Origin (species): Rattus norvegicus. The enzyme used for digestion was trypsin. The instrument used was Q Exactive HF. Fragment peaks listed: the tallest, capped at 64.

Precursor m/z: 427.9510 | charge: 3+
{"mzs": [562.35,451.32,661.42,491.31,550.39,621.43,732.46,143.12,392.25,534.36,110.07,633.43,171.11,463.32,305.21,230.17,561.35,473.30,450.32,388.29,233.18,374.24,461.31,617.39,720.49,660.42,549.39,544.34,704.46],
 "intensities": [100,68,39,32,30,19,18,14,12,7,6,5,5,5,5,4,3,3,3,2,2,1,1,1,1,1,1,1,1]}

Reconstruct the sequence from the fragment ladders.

The precursor at m/z 427.9510 with charge 3+ has a neutral mass of 1280.831 Da.

Series: y; read from: C-terminus; start: water plus a proton (19.018):
y1 451.32: +432.30 = K(+304.21)
y2 550.39: +99.07 = V
y3 621.43: +71.04 = A
y4 720.49: +99.06 = V
Spacing between the final y ion and MH+: 561.35 = a mass that would fit R + T, after taking off the terminal +304.21

b ladder from the N-terminus, baseline proton = 1.007:
b1 392.25: +391.24 = S with the terminal +304.21
b2 491.31: +99.06 = V
b3 562.35: +71.04 = A
b4 661.42: +99.07 = V
b5 732.46: +71.04 = A
The whole peptide (MH+ - H2O) lies 531.37 above the last b ion, matching a mass that would fit K(+304.21) + V

Record: peptide [+304.2071]-SVAVAVK[+304.2071], matched; mass 1280.831 Da, calculated.

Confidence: confident
Identified fragments: internal-VA-28 143.12 | internal-VA 171.11 | whole tag 305.21 | b1 392.25 | y1 451.32 | a2 463.32 | b2-18 473.30 | b2 491.31 | a3 534.36 | b3-18 544.34 | y2 550.39 | b3 562.35 | y3 621.43 | a4 633.43 | b4 661.42 | a5 704.46 | y4 720.49 | b5 732.46